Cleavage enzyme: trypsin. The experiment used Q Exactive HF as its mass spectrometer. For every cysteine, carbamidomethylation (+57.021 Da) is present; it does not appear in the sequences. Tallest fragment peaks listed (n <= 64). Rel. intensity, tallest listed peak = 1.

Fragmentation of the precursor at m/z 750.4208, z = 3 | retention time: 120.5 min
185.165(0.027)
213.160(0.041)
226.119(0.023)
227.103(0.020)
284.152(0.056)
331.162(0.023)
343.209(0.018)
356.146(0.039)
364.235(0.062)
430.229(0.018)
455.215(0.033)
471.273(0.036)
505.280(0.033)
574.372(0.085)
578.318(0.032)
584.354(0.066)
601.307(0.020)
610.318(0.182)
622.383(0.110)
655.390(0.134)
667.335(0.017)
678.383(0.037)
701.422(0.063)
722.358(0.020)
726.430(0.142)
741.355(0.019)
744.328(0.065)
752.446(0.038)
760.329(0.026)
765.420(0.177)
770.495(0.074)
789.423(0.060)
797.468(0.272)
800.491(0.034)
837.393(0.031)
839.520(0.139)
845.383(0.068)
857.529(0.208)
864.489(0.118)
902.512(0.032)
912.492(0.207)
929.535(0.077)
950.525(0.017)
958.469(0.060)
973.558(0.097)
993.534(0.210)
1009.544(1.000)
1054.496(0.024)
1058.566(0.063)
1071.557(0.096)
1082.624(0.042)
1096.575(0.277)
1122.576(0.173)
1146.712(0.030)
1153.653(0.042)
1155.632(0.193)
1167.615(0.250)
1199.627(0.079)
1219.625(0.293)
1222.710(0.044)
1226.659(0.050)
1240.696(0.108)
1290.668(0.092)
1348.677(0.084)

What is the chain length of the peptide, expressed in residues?
Number of residues: 22.

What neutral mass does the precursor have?
2248.241 Da, i.e. (m/z − 1.00728) × 3.

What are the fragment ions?
343.209 = y3 +APR, 471.273 = y4 +Q, 584.354 = y5 +L, 655.390 = y6 +A, 726.430 = y7 +A, 797.468 = y8 +A, 912.492 = y9 +D, 1009.544 = y10 +P, 505.280 = y10^2+, 1096.575 = y11 +S, 1167.615 = y12 +A, 364.235 = b3 +LLH, 574.372 = b5 +PL, 770.495 = b7 +PV, 857.529 = b8 +S, 1240.696 = b12, 839.520 = b8-18, 1222.710 = b12-18, 789.423 = b16-17^2+, 226.119 = internal-PQ

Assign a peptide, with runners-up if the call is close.
1. LLHPLPVSPQASPDAAALQAPR	99%

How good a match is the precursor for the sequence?
The calculated m/z equals 750.4182; accordingly, the error equals +3.5 ppm.

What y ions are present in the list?
y3, y4, y5, y6, y7, y8, y9, y10, y11 and y12.

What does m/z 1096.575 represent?
m/z 1096.575 is assigned as y11, that is, the last 11 residues (SPDAAALQAPR), charge 1+.

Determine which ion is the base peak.
The ion at m/z 1009.544 is y10, corresponding to the last 10 residues (PDAAALQAPR), charge 1+.